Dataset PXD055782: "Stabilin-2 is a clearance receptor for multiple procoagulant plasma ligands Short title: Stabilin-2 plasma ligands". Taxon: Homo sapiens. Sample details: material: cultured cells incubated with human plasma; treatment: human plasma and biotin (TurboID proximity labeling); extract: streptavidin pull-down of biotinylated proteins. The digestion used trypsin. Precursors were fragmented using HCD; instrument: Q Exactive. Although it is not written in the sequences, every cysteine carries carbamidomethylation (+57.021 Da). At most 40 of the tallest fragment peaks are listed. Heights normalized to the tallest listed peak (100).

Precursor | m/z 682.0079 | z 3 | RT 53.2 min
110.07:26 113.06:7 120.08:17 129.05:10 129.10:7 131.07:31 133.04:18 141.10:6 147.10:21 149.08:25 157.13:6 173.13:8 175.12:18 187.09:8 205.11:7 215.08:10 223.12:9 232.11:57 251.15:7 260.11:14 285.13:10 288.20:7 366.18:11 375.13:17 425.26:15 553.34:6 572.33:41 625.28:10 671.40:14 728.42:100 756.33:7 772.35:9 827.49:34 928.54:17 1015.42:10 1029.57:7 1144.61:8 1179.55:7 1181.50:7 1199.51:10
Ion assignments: y_1 +R 175.12 | y_2 +L 288.20 | y_3 +H 425.26 | y_4 +F 572.33 | y_5 +V 671.40 | y_6 +G 728.42 | y_7 +V 827.49 | y_8 +T 928.54 | y_10 +DT 1144.61 | b_2 +CV 260.11 | b_3 +D 375.13 | b_5 +LH 625.28 | b_6 +F 772.35 | b_8 +QD 1015.42 | b_10-H2O 1199.51 | a_1 133.04 | a_2 232.11 | int(LH) 251.15 | int(HF) 285.13 | int(DLH) 366.18 | imm(H) 110.07 | imm(F) 120.08
Rank 1: CVDLHFQDTTVGVFHLR
Confidence: almost certain, 99%
Next best: none found
Modified residues: only the fixed ones
Calculated monoisotopic mass: 2042.9996 Da
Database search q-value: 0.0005
Taxon: Homo sapiens
Measured neutral mass: 2043.002 Da
Residues whose order the peaks leave open: C1-V2, L4-H5